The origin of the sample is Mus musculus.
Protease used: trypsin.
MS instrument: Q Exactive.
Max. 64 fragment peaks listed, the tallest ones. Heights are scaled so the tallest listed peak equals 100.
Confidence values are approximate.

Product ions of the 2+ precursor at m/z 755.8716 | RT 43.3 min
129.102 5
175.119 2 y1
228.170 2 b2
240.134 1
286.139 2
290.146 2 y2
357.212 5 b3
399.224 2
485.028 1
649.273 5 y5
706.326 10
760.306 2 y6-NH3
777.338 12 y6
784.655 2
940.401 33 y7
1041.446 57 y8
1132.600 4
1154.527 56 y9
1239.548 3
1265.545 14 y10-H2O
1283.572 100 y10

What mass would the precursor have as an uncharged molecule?
Mass (neutral) 1509.729 Da, computed as (m/z − 1.00728) × 2.

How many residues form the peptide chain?
The peptide has 12 residues.

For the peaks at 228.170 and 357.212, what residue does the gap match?
Subtraction gives 129.042, which matches the residue mass of glutamate (E) (129.043).

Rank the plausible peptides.
VKELTYQTEEDR
P(correct): 99%
Also possible: n/a

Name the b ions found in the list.
b2 and b3.

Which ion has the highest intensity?
What appears at m/z 1283.572 is y10, namely the last 10 residues (ELTYQTEEDR), charge 1+.

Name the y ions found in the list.
y1, y2, y5, y6, y7, y8, y9 and y10.